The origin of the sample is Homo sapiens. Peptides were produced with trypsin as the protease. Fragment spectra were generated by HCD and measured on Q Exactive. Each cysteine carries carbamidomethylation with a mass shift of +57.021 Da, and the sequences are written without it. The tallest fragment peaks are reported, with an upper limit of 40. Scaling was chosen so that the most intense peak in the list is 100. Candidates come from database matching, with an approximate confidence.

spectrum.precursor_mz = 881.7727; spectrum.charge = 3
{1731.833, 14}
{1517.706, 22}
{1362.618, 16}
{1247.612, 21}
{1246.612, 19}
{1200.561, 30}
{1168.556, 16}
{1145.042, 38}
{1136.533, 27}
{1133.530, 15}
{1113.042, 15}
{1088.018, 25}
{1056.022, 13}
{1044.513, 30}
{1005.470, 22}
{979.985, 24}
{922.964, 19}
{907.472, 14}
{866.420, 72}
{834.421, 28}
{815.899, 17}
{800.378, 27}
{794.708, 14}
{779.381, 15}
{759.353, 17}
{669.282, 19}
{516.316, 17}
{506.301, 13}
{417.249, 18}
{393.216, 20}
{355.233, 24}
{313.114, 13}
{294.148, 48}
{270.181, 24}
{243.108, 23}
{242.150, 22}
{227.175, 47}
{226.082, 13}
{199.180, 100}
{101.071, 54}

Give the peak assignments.
y2 +M(+15.99)K: 294.148
y3 +V: 393.216
y4 +L: 506.301
y7 +YTH: 907.472
y12: 1517.706
y12++: 759.353
y13++ +I: 815.899
y14 +T: 1731.833
y14++: 866.420
y15++ +I: 922.964
y16++ +N: 979.985
y18++ +SE: 1088.018
y19++ +N: 1145.042
b2 +LL: 227.175
b3 +Q: 355.233
y14-CH4SO++: 834.421
y18-CH4SO++: 1056.022
y19-CH4SO++: 1113.042
y19-NH3++: 1136.533
y20-NH3++: 1200.561
a2: 199.180
int LQ: 242.150
int QN: 243.108
imm(Q): 101.071

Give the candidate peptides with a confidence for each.
LLQNSENITIENTEHYTHLVM(+15.99)K (99%)
Likely also present: GIVFVIQSQSNSFHAK (2+, m/z 881.47): b3 270.181, b4 417.249, b5 516.316, y9 1005.470, y10 1133.530, y11 1246.612